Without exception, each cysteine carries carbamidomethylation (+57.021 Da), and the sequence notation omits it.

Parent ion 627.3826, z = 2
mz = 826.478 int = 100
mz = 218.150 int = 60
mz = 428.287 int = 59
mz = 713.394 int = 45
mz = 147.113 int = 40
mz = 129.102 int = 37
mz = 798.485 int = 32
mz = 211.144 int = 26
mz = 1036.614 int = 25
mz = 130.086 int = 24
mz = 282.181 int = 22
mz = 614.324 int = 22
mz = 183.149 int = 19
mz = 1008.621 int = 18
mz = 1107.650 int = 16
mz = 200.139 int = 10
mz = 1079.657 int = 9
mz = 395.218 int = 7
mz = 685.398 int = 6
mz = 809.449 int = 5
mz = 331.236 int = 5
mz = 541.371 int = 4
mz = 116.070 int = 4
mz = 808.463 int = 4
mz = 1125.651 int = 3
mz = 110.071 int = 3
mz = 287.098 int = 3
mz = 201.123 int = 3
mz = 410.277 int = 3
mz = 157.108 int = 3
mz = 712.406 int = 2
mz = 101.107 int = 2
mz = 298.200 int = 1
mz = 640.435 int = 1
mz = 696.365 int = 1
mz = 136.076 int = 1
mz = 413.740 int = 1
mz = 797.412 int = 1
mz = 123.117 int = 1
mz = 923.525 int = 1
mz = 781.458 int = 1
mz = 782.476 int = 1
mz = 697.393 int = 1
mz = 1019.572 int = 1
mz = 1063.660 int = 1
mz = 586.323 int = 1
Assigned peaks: y(1) +K at 147.113, y(2) +A at 218.150, y(3) +L at 331.236, y(4) +P at 428.287, y(5) +L at 541.371, y(6) +V at 640.435, b(6) at 614.324, b(7) +V at 713.394, b(8) +L at 826.478, b(8)++ at 413.740, b(9) +P at 923.525, b(10) +L at 1036.614, b(11) +A at 1107.650, y(1)-H2O at 129.102, y(1)-NH3 at 130.086, y(2)-H2O at 200.139, y(2)-NH3 at 201.123, y(4)-H2O at 410.277, b(7)-NH3 at 696.365, b(8)-H2O at 808.463, b(8)-NH3 at 809.449, a(7) at 685.398, a(8) at 798.485, a(10) at 1008.621, a(11) at 1079.657, internal-LP-CO at 183.149, internal-LP at 211.144, internal-PLA at 282.181, K immonium at 101.107
Best hit: RLASGEVLPLAK (confidence 99%)
Modifications: none
Formula: C56H100N16O16
Monoisotopic mass: 1252.7503 Da
Precursor mass error: +0.3 ppm
Cleavages seen: 6 of 11
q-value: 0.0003
Source protein: Phosphogluconate dehydratase (edd, A0AAX0RI19)
Location: 264-275
Neutral mass: 1252.751 Da
Order not fixed by the main ion series: R1-E6

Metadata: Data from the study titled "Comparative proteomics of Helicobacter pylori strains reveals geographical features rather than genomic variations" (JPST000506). Conditions of this sample: organism: Helicobacter pylori. The sample was digested using trypsin.